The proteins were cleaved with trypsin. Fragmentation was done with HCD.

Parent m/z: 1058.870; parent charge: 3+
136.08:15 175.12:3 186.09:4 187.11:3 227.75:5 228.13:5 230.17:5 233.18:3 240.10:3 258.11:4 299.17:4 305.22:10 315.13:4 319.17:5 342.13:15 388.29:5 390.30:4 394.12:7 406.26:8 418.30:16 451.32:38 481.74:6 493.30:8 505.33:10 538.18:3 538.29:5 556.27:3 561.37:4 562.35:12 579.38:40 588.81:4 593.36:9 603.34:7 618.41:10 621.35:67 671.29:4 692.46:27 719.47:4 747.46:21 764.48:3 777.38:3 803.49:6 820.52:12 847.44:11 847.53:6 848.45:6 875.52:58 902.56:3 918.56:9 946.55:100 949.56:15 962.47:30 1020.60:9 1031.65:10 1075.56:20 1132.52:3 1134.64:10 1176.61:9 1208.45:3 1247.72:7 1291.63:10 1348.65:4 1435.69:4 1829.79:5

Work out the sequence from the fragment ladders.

With a charge of 3+, the precursor at m/z 1058.870 amounts to 3173.588 Da as a neutral molecule.

y ions: C-terminus first, starting mass water plus a proton (19.018):
y1 451.32: +432.30 = K(+304.21)
y2 579.38: +128.06 = Q
y3 692.46: +113.08 = L/I
y4 820.52: +128.06 = Q
y5 949.56: +129.04 = E
y6 1020.60: +71.04 = A
y7 1134.64: +114.04 = N
y8 1247.72: +113.08 = L/I
Delta (MH+ - last y): 1926.88 = a gap, left open

b series read N-terminus first; origin at a proton (1.007):
b1 406.26: +405.25 = T with the terminal +304.21
b2 493.30: +87.04 = S
b3 621.35: +128.05 = Q
b(n) 962.47: +341.12 = a gap, left open
b(n) 1075.56: +113.09 = L/I
b(n) 1176.61: +101.05 = T
b(n) 1291.63: +115.02 = D
b(n) 1348.65: +57.02 = G
b(n) 1435.69: +87.04 = S

Given the precursor mass, the b ion at 1435.69 and the y ion at 1247.72 break bonds that are 492.19 apart: a gap, left open

The steps fix (tmtpro)-TSQ[341.12 Da]LTDGS[492.19 Da]LNAEQLQK(tmtpro), where a mass stands for residues that they leave open. L stands for leucine or isoleucine, which have the same mass.

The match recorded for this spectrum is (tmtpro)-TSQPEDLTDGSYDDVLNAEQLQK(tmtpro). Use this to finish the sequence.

PED weighs 341.122, for the gap of 341.12.
YDDV weighs 492.186, for the gap of 492.19.
Whole peptide: calculated 3173.586 Da, measured 3173.588.

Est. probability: 99%
Assigned peaks: 451.32 is y1; 579.38 is y2; 692.46 is y3; 820.52 is y4; 949.56 is y5; 1020.60 is y6; 1134.64 is y7; 1247.72 is y8; 406.26 is b1; 493.30 is b2; 621.35 is b3; 962.47 is b6; 1075.56 is b7; 1176.61 is b8; 1291.63 is b9; 1348.65 is b10; 1435.69 is b11; 561.37 is y2-H2O; 562.35 is y2-NH3; 803.49 is y4-NH3; 603.34 is b3-H2O; 593.36 is a3; 186.09 is NA internal; 228.13 is LN internal; 240.10 is EQ-H2O internal; 258.11 is EQ internal; 299.17 is LNA internal; 315.13 is NAE internal; 342.13 is PED internal; 394.12 is YDD internal; 671.29 is PEDLTD internal; 136.08 is imm. Y; 305.22 is cleaved tag